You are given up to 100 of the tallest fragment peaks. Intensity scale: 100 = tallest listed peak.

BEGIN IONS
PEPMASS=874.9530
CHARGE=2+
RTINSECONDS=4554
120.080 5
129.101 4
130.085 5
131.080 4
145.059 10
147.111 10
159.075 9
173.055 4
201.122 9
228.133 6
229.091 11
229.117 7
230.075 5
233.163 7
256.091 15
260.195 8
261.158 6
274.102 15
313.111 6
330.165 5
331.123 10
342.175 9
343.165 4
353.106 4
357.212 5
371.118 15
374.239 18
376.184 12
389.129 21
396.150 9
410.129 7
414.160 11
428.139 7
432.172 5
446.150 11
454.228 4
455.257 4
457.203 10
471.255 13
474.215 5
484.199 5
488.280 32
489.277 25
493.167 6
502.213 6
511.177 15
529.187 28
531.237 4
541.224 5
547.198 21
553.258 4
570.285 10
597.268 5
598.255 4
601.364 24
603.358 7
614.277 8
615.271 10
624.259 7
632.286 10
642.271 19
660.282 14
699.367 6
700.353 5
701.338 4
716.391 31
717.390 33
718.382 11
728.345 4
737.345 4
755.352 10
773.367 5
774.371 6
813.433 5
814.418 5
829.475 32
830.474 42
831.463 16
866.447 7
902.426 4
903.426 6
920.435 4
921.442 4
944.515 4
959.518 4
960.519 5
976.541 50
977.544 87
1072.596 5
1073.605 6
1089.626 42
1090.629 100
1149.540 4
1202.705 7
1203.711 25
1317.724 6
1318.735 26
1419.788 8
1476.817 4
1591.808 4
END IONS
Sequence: TGN[+0.9840]GTDILFLDINNIK (confidence 99%)
PTMs: deamidation on N3 | Precursor error: -4.4 ppm | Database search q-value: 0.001 | From protein: Abortive phage infection protein C-terminal domain-containing protein (MMP0481, Q6LZZ2) | Position in protein: 168-183 | Neutral mass: 1747.891 Da | Residues whose order the peaks leave open: T1-G2
Identified fragments:
mz,ion
120.080,imm(F)
129.101,y1-H2O
130.085,y1-NH3
131.080,a2
145.059,int GN[+0.9840]-CO
147.111,y1
159.075,b2
173.055,int GN[+0.9840]
201.122,int DI-CO
228.133,int IN
229.091,int NN
229.117,int DI
230.075,int GN[+0.9840]G
233.163,int LF-CO
256.091,b3-H2O
260.195,y2
261.158,int LF
274.102,b3
313.111,b4-H2O
330.165,int TDI
331.123,b4
342.175,int INN
357.212,y3-NH3
374.239,y3
376.184,int FLD
389.129,int N[+0.9840]GTD
414.160,b5-H2O
432.172,b5
455.257,int INNI
457.203,int DINN
471.255,y4-NH3
488.280,y4
529.187,b6-H2O
547.198,b6
601.364,y5
632.286,a7
642.271,b7-H2O
660.282,b7
699.367,y6-NH3
716.391,y6
755.352,b8-H2O
773.367,b8
829.475,y7
866.447,prec-NH3 2+
902.426,b9-H2O
920.435,b9
921.442,b9 iso1
959.518,y8-NH3
976.541,y8
1072.596,y9-NH3
1089.626,y9
1202.705,y10
1317.724,y11

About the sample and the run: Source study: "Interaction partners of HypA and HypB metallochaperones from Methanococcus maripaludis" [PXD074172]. Sample origin: Methanococcus maripaludis. Sample conditions: material: Strep-Tactin affinity-purified protein complexes. The digest was prepared with trypsin. MS used: Orbitrap Fusion Lumos.